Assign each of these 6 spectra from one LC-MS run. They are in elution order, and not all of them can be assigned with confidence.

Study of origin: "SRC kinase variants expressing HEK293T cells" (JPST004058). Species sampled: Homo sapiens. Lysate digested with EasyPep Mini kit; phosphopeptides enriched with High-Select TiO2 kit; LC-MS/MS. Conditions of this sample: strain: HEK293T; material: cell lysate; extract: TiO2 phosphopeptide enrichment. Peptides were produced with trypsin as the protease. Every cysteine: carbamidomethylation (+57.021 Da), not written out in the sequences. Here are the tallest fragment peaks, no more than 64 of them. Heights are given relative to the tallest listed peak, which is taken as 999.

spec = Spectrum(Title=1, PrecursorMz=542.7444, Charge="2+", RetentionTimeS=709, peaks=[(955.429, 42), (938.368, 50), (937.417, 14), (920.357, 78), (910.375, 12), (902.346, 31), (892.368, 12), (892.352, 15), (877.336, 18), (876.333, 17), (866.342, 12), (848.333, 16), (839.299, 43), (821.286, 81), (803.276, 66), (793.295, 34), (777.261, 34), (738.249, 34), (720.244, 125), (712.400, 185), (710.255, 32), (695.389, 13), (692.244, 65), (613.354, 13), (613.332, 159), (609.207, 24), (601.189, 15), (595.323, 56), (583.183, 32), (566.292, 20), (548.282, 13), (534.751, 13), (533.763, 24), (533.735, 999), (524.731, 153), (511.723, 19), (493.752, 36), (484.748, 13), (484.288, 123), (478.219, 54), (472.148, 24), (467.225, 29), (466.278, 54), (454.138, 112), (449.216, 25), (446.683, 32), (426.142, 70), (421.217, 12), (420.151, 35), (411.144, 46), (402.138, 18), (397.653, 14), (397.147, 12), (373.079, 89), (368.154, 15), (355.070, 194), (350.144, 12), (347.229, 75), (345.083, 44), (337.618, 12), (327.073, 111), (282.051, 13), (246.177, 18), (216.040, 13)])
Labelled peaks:
246.177	y2 +VK
347.229	y3 +T
484.288	y4 +H
613.332	y5 +E
712.400	y6 +V
955.429	y7 +Y[Phospho]
478.219	y7²⁺
373.079	b2 +EY[Phospho]
472.148	b3 +V
601.189	b4 +E
738.249	b5 +H
839.299	b6 +T
420.151	b6²⁺
938.368	b7 +V
466.278	y4-H2O
595.323	y5-H2O
937.417	y7-H2O
355.070	b2-H2O
454.138	b3-H2O
583.183	b4-H2O
720.244	b5-H2O
821.286	b6-H2O
411.144	b6-H2O²⁺
920.357	b7-H2O
345.083	a2
710.255	a5
910.375	a7
493.752	precursor-H3PO4²⁺
533.735	precursor-H2O²⁺
350.144	EHT-H2O internal
368.154	EHT internal
467.225	VEHT internal
609.207	Y[Phospho]VEH internal
216.040	imm Y(ph)
First choice: EY[Phospho]VEHTVK (very likely)
Formula: C45H70N11O18P | Mass error: +9.6 ppm | Intensity explained: 76% | Neutral mass: 1083.474 Da

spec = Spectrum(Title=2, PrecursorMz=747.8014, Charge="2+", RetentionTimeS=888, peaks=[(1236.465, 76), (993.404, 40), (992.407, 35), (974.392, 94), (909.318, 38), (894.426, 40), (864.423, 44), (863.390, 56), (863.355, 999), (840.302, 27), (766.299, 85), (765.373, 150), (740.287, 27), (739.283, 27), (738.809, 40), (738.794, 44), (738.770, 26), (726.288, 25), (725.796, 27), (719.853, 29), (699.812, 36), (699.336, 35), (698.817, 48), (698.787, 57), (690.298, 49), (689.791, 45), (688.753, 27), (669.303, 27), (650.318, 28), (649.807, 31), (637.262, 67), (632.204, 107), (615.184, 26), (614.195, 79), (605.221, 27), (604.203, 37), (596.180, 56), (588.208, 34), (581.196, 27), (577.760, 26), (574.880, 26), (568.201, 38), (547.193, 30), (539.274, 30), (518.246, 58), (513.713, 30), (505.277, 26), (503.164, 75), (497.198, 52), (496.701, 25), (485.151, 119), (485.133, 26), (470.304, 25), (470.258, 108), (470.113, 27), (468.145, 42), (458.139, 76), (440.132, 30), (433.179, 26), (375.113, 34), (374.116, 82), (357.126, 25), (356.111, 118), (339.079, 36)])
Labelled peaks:
650.318	y6
518.246	y9²⁺ +RDN
458.139	b7-NH3²⁺
698.817	precursor-H3PO4²⁺
738.794	precursor-H2O²⁺
739.283	precursor-NH3²⁺
First choice: T[Phospho]YDRDNSGMIDK (long shot); or TY[Phospho]DRDNSGMIDK (long shot)
Neutral mass: 1493.588 Da

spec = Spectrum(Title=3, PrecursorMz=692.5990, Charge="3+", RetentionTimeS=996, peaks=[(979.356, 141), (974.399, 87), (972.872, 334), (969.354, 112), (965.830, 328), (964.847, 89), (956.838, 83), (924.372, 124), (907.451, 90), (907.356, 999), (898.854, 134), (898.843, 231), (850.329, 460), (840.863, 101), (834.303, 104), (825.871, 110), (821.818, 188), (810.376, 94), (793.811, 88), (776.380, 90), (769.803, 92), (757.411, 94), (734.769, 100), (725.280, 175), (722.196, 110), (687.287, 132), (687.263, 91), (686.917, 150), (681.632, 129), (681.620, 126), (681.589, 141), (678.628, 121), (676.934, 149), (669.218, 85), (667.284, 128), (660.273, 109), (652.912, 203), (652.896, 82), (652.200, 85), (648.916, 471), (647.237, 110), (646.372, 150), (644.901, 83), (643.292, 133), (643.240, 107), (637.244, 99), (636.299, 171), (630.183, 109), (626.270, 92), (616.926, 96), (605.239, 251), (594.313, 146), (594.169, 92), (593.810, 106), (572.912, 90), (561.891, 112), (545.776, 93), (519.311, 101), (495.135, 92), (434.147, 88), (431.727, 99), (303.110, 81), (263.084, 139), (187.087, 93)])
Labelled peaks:
821.818	y12²⁺
850.329	y13²⁺ +G
907.356	y14²⁺ +N
605.239	y14³⁺
972.872	y15²⁺ +M
648.916	y15³⁺
263.084	b2 +MM
434.147	b4 +NG
898.843	y14-NH3²⁺
956.838	b15-NH3²⁺
686.917	precursor-NH3³⁺
303.110	MNG internal
495.135	GGHY[Phospho] internal
First choice: MMNGGHY[Phospho]TY[Phospho]SENRVEK (very likely)
Formula: C80H124N24O33P2S2 | Mass error: +3.5 ppm | Intensity explained: 38% | Neutral mass: 2074.775 Da

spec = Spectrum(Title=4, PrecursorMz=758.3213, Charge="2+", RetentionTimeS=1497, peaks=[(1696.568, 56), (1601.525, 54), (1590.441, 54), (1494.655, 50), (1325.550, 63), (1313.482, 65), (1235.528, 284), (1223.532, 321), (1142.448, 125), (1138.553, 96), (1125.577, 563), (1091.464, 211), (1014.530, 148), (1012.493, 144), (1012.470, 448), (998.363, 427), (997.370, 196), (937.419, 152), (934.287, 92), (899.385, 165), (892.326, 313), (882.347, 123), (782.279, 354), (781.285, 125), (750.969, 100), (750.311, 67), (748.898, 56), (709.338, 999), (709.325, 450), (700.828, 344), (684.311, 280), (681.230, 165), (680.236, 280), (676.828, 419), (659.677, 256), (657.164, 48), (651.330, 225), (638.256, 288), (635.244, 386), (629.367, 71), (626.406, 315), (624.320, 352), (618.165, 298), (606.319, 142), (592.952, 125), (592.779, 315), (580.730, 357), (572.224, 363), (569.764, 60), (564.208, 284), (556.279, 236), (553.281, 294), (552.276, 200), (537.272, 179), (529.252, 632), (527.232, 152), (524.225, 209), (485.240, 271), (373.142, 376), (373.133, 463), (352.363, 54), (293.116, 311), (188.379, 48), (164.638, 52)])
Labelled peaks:
680.236	y6
781.285	y7 +T
997.370	y9 +SE
1223.532	y11 +LI
293.116	b2 +YE
606.319	b5 +LIS
892.326	y8-H2O
899.385	y9-H3PO4
1012.470	y10-H3PO4
709.338	precursor-H3PO4²⁺
First choice: YELISETGGS[Phospho]HDK (very likely)
Formula: C61H95N16O27P | Mass error: -0.6 ppm | Intensity explained: 22% | Neutral mass: 1514.628 Da

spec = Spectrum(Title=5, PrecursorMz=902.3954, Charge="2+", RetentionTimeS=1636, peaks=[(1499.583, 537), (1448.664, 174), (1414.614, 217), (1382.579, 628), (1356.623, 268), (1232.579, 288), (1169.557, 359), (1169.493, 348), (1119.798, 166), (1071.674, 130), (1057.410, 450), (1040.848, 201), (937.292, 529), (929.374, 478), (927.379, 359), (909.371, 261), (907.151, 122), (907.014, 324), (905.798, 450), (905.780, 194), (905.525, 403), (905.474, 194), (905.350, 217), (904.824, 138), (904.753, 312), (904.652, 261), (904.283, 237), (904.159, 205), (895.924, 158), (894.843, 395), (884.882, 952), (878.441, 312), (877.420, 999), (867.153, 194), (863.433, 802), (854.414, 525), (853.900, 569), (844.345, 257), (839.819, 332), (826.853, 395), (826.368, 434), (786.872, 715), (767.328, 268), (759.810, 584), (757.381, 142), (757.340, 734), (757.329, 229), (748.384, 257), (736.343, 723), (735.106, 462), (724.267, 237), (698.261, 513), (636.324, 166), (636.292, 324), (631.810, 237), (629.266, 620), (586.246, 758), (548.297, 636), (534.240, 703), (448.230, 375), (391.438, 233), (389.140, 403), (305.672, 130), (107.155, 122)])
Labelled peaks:
534.240	y4
748.384	y6 +LT
877.420	y7 +E
629.266	y9²⁺ +HY[Phospho]
927.379	b7
1169.493	b9 +EL
909.371	b7-H2O
1382.579	b11-NH3
First choice: YQVGVHY[Phospho]ELTEEEK (likely); or Y[Phospho]QVGVHYELTEEEK (long shot)
Neutral mass: 1802.776 Da

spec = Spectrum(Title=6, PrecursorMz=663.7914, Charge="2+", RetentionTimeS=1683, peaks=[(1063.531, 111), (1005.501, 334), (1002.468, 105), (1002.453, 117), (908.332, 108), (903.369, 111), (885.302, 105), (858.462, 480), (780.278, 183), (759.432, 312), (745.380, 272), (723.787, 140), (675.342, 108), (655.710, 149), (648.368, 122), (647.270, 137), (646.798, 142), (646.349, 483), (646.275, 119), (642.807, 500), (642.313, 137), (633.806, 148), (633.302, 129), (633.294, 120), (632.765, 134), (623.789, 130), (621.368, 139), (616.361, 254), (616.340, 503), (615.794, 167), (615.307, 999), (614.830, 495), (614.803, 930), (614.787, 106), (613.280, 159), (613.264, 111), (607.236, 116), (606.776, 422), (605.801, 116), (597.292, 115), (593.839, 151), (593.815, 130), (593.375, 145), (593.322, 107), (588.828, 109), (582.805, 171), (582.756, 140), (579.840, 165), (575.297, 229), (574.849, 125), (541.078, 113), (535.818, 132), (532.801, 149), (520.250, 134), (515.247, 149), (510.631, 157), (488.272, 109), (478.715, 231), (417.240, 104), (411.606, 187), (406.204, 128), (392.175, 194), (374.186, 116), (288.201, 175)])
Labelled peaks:
406.204	y4
616.340	y6 +PL
745.380	y7 +E
858.462	y8 +L
1005.501	y9 +M[Oxidation]
613.264	b6-H3PO4
903.369	b8-H2O
614.803	precursor-H3PO4²⁺
615.307	precursor-H3PO4²⁺ 13C
First choice: S[Phospho]PGM[Oxidation]LEPLGSSR (very likely)
Formula: C51H88N15O22PS | Mass error: -0.3 ppm | Intensity explained: 29% | Neutral mass: 1325.568 Da